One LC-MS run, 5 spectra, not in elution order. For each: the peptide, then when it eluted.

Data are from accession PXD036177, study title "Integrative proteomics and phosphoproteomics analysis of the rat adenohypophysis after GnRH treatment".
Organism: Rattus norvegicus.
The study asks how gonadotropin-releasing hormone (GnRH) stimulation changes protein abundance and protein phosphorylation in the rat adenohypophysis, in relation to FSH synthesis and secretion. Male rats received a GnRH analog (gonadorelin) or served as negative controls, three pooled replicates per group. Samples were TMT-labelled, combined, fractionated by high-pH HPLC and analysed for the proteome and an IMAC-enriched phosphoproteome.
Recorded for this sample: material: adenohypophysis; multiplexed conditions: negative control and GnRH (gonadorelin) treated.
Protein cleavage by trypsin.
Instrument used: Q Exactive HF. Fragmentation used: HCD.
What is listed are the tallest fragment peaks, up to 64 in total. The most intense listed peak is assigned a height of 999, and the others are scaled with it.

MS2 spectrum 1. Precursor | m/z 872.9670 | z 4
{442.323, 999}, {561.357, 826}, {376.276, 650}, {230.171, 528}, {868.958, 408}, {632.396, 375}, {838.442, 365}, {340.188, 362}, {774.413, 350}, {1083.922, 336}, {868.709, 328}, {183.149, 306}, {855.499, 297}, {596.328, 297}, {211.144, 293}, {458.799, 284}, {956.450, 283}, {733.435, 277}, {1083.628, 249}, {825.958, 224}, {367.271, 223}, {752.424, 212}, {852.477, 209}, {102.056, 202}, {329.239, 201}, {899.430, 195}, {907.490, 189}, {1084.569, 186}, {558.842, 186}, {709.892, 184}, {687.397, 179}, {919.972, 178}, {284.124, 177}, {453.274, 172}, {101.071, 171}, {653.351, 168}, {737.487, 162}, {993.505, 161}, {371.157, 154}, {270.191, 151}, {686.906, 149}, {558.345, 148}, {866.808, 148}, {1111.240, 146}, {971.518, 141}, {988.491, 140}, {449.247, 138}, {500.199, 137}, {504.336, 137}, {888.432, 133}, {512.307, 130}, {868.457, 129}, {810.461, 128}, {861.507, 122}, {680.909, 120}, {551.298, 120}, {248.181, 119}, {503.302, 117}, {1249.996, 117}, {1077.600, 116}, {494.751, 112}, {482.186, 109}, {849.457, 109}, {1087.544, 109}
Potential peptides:
1) [+229.1629]-TK[+229.1629]IDC[+57.0215]DNLEQYFMQQGGGPDK[+229.1629]K[+229.1629]: 0.99
Peak assignments:
  101.07 immonium Q
  102.06 immonium E
  230.17 whole tag
  367.27 y2(2+)
  376.28 y1
  458.80 b4(2+)
  558.84 y7(2+)
  596.33 b6(2+)
  653.35 b7(2+)
  686.91 y9(2+)
  709.89 b8(2+)
  752.42 y10(2+)
  774.41 b9(2+)
  825.96 y11(2+)
  838.44 b10(2+)
  868.46 p-18(4+)
  868.71 p-17(4+)
  868.96 p-17(4+) M+1
  907.49 y12(2+)
  919.97 b11(2+)
  971.52 y13(2+)
  993.51 b12(2+)
tR = 44.8 min

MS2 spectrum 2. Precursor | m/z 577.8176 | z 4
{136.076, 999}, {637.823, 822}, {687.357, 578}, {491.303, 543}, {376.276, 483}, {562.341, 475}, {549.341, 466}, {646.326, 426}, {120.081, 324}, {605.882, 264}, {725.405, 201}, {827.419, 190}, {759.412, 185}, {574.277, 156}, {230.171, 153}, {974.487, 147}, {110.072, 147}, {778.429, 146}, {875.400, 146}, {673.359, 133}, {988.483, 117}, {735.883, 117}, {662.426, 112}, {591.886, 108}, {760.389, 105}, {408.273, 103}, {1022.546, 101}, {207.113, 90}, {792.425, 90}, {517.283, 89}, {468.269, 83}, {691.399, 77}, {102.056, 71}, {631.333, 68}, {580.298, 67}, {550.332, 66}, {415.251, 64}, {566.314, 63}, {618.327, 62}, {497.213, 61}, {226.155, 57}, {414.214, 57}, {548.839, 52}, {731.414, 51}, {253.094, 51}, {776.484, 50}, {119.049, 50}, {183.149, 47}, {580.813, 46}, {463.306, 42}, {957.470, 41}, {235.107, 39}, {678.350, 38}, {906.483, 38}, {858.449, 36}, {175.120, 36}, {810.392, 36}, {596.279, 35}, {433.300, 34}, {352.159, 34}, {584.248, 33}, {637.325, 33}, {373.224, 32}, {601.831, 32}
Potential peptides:
1) [+229.1629]-GQYISPFHDVPIYADK[+229.1629]: 0.99
Peak assignments:
  110.07 immonium H
  120.08 immonium F
  136.08 immonium Y
  207.11 internal YA-28
  230.17 whole tag
  235.11 internal YA
  253.09 internal HD
  352.16 internal HDV
  376.28 y1
  415.25 b2
  468.27 y6(2+)
  491.30 y2
  497.21 internal PFHD
  562.34 y3
  566.31 y8-18(2+)
  596.28 internal PFHDV
  637.82 b9(2+)
  678.35 b10-18(2+)
  687.36 b10(2+)
  691.40 b4
  725.41 y4
  735.88 b11(2+)
  778.43 b5
  792.43 b12(2+)
  858.45 b6-17
  1022.55 b7
tR = 45.5 min

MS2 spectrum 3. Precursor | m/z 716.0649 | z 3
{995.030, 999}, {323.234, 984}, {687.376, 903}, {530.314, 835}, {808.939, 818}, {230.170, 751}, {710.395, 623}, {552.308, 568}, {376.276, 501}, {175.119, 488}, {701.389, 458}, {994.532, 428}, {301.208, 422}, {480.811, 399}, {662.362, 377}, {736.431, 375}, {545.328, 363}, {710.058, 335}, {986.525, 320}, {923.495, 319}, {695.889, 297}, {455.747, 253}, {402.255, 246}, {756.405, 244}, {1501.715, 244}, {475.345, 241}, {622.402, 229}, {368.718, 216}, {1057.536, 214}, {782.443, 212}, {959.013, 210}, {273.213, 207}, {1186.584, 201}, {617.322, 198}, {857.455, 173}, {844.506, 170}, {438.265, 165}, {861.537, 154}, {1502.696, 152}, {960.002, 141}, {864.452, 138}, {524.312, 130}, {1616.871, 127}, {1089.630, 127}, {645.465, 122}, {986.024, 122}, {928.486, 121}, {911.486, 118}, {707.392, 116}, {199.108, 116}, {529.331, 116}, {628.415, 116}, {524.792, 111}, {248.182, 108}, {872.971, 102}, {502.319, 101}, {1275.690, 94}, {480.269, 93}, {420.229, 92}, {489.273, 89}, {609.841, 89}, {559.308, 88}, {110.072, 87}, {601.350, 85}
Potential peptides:
1) [+229.1629]-ATQPETAEEVTDLK[+229.1629]R: 0.99
Peak assignments:
  175.12 y1
  230.17 whole tag
  273.21 a1
  301.21 b1
  323.23 y3(2+)
  402.26 b2
  480.81 y6(2+)
  502.32 a3
  530.31 b3
  545.33 y7(2+)
  609.84 y8(2+)
  645.47 y3
  687.38 y10-17(2+)
  695.89 y10(2+)
  710.06 p-18(3+)
  710.40 p-17(3+)
  756.41 b5
  808.94 y12(2+)
  844.51 y5-17
  857.46 b6
  861.54 y5
  864.45 y13-17(2+)
  872.97 y13(2+)
  923.50 y14(2+)
  928.49 b7
  986.53 b14(2+)
  1057.54 b8
  1089.63 y7
  1186.58 b9
  1501.72 b12
  1616.87 y12
tR = 29.3 min

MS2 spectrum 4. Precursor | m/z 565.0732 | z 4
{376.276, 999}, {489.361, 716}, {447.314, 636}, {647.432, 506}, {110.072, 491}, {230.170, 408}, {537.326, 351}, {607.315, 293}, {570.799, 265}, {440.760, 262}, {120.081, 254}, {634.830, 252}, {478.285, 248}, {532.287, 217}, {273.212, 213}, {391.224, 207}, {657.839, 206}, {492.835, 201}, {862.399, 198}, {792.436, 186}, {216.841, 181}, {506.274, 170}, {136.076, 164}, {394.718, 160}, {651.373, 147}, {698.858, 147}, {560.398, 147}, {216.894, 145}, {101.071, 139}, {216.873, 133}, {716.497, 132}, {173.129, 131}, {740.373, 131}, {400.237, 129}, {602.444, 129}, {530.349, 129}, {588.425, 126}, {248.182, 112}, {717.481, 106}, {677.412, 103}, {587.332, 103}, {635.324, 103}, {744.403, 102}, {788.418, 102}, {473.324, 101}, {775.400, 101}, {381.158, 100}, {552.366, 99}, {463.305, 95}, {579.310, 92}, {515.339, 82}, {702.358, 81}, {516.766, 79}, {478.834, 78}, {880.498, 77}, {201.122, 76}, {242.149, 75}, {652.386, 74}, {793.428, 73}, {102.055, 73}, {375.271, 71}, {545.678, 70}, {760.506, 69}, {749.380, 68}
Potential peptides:
1) [+229.1629]-TAIHEVMEQQTISIAK[+229.1629]: 0.99
Peak assignments:
  101.07 immonium Q
  102.06 immonium E
  110.07 immonium H
  230.17 whole tag
  376.28 y1
  391.22 b5(2+)
  440.76 b6(2+)
  447.31 y2
  506.27 b7(2+)
  515.34 b3
  560.40 y3
  570.80 b8(2+)
  634.83 b9(2+)
  647.43 y4
  698.86 b10(2+)
  740.37 b11-18(2+)
  749.38 b11(2+)
  760.51 y5
  880.50 b6
tR = 40.2 min

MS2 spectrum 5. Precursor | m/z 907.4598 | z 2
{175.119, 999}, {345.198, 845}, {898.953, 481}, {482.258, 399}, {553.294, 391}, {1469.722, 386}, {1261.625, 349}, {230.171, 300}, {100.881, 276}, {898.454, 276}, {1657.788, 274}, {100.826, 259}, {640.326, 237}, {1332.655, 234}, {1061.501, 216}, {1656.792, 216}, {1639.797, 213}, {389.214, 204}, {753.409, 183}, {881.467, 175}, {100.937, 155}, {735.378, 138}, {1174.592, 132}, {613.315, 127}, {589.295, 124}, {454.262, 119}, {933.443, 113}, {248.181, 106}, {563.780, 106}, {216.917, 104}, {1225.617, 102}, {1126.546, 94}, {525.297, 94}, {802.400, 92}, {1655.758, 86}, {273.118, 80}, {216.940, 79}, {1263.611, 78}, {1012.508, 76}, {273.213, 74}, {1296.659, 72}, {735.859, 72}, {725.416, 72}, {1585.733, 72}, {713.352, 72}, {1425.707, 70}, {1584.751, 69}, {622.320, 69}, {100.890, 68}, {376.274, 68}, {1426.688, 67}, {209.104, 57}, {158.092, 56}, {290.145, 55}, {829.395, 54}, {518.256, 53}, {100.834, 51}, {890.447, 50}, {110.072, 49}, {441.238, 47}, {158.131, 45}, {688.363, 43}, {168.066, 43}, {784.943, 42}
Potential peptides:
1) [+229.1629]-DHASIQMNVAEVDR: 0.99
Peak assignments:
  110.07 immonium H
  158.09 y1-17
  175.12 y1
  209.10 internal HA
  230.17 whole tag
  273.12 y2-17
  290.15 y2
  345.20 b1
  389.21 y3
  454.26 a2
  482.26 b2
  518.26 y4
  525.30 a3
  553.29 b3
  563.78 b8(2+)
  589.30 y5
  613.32 b9(2+)
  622.32 b4-18
  640.33 b4
  688.36 y6
  713.35 b11(2+)
  725.42 a5
  753.41 b5
  802.40 y7
  881.47 b6
  898.45 p-18(2+)
  898.95 p-17(2+)
  933.44 y8
  1012.51 b7
  1061.50 y9
  1126.55 b8
  1174.59 y10
  1225.62 b9
  1261.63 y11
  1296.66 b10
  1332.66 y12
  1425.71 b11
  1469.72 y13
  1639.80 b13
tR = 27.0 min